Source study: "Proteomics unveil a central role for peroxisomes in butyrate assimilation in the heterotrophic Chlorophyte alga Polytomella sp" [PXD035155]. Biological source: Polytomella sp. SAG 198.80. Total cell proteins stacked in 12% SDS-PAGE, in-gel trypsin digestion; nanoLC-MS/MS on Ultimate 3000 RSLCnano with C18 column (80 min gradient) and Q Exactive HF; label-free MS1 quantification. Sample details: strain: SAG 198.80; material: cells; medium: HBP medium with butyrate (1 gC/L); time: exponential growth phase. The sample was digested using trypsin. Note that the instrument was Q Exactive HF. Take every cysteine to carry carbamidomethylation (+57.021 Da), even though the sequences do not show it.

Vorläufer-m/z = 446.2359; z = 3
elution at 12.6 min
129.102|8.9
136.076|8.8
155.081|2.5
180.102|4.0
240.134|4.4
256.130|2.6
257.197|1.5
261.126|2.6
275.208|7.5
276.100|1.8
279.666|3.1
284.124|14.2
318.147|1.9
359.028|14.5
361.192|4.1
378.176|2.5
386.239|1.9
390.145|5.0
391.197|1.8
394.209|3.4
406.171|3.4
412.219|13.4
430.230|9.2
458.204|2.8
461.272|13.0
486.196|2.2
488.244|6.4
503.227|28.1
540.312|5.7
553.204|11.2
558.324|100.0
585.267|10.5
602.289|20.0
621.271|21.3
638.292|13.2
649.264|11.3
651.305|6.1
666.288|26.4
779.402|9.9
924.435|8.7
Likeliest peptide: IM[Oxidation]GANYIPGEKK (99%)
Calculated mass: 1335.6857 Da; Precursor error: +0.1 ppm; Backbone bonds with an ion: 7 of 11; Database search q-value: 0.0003; Protein match: Elongation factor Tu, chloroplastic (PPAR00522_LOCUS3207, A0A6U0UDS7); Protein positions: 413-424; Precursor neutral mass: 1335.686 Da; Order not fixed by the main ion series: I1-M2, A4-N5, G9-E10
Annotated peaks:
129.10: y1-H2O
136.08: imm(Y)
155.08: internal PG
257.20: y2-H2O
261.13: b2
275.21: y2
276.10: internal M[Oxidation]GA
279.67: y5++
284.12: internal PGE
318.15: b3
386.24: y3-H2O
390.15: internal M[Oxidation]GAN
391.20: internal NYI
406.17: internal GANY
412.22: internal PGEK
461.27: y4
503.23: b5
540.31: y5-H2O
558.32: y5
602.29: b6-CH4SO
638.29: a6
649.26: b6-NH3
666.29: b6